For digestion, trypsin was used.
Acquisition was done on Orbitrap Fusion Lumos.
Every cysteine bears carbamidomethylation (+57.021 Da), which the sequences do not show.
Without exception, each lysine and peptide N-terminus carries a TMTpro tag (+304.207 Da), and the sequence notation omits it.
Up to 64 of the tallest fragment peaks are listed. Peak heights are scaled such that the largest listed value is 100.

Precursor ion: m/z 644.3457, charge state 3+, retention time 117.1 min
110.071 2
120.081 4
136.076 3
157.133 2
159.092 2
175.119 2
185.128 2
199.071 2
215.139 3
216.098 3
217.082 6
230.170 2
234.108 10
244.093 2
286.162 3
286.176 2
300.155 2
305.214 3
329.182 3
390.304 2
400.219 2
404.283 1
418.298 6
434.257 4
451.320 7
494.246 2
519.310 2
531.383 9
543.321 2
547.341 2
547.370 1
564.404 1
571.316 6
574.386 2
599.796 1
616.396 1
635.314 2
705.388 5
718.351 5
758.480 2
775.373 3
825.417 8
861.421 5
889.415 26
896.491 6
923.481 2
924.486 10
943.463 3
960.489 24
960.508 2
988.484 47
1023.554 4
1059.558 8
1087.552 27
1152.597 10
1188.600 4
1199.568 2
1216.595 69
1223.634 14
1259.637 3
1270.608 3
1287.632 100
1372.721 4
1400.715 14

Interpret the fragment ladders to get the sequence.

The neutral mass is 1930.015 Da for the 3+ precursor at m/z 644.3457.

Stepping through the b ions from the N-terminus, beginning from a proton (1.007):
b1 434.257: +433.250 = E with the terminal +304.21
b2 571.316: +137.059 = H
b3 718.351: +147.035 = M(+15.99)
b4 775.373: +57.022 = G
b5 889.415: +114.042 = N
b6 988.484: +99.069 = V
b7 1087.552: +99.068 = V
b8 1216.595: +129.043 = E
b9 1287.632: +71.037 = A
b10 1400.715: +113.083 = L/I
Gap between the last b ion and the whole peptide (MH+, less water): 512.30 = an open gap

Partial sequence: EHM[Oxidation]GNVVEAL[512.30]. I and L are not distinguished.

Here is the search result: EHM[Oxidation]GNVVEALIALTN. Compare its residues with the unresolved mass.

- IALTN: calculated 512.296, observed 512.30
Whole peptide: calculated 1930.015 Da, measured 1930.015.

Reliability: confident
Peak identities: 110.071 -> immonium H, 157.133 -> int. AL-CO, 185.128 -> int. AL, 215.139 -> int. LT, 216.098 -> y2-H2O, 217.082 -> y2-NH3, 234.108 -> y2, 286.162 -> b2^2, 286.176 -> int. ALT, 300.155 -> int. VEA, 305.214 -> intact tag, 329.182 -> y3-H2O, 400.219 -> y4-H2O, 434.257 -> b1, 543.321 -> a2, 571.316 -> b2, 599.796 -> b8-H2O^2, 635.314 -> b9-H2O^2, 718.351 -> b3, 775.373 -> b4, 825.417 -> b5-CH4SO, 861.421 -> a5, 889.415 -> b5, 924.486 -> b6-CH4SO, 960.489 -> a6, 988.484 -> b6, 1023.554 -> b7-CH4SO, 1059.558 -> a7, 1087.552 -> b7, 1152.597 -> b8-CH4SO, 1188.600 -> a8, 1199.568 -> b8-NH3, 1216.595 -> b8, 1223.634 -> b9-CH4SO, 1259.637 -> a9, 1270.608 -> b9-NH3, 1287.632 -> b9, 1372.721 -> a10, 1400.715 -> b10